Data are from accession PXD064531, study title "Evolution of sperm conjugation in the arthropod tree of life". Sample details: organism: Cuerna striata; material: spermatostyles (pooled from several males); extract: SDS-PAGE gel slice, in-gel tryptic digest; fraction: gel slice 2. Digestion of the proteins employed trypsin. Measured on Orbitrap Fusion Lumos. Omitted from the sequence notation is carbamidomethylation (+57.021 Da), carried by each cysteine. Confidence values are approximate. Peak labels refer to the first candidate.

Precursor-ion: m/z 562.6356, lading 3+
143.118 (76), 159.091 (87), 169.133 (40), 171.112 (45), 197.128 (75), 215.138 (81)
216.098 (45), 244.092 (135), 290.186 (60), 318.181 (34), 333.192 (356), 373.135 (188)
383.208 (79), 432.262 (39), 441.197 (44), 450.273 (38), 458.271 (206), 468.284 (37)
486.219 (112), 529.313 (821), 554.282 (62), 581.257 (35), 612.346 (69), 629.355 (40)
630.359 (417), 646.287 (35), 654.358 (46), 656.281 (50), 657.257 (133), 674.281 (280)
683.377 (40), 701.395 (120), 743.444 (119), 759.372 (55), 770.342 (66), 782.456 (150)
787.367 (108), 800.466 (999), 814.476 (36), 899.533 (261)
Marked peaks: y2 = 333.192, y3 = 432.262, y4 = 529.313, y5 = 630.359, y6 = 743.444, y7 = 800.466, y8 = 899.533, y8 2+ = 450.273, b2 = 244.092, b3 = 373.135, b4 = 486.219, b6 = 674.281, b7 = 787.367, y5-H2O = 612.346, y7-H2O = 782.456, b6-NH3 = 657.257, b7-NH3 = 770.342, a2 = 216.098, a6 = 646.287, a7 = 759.372, int. GI-CO = 143.118, int. PV-CO = 169.133, int. GI = 171.112, int. PV = 197.128, int. LT = 215.138, int. PVW = 383.208, W immonium = 159.091
Putative peptide: NEELMGIVGLTPVWK
Match probability: 99%
Mods: none | Precursor mass error: -0.5 ppm | Share of listed intensity explained: 86% | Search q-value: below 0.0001 | Precursor neutral mass: 1684.885 Da | Order taken from the database: N1-E2, M5-G6, W14-K15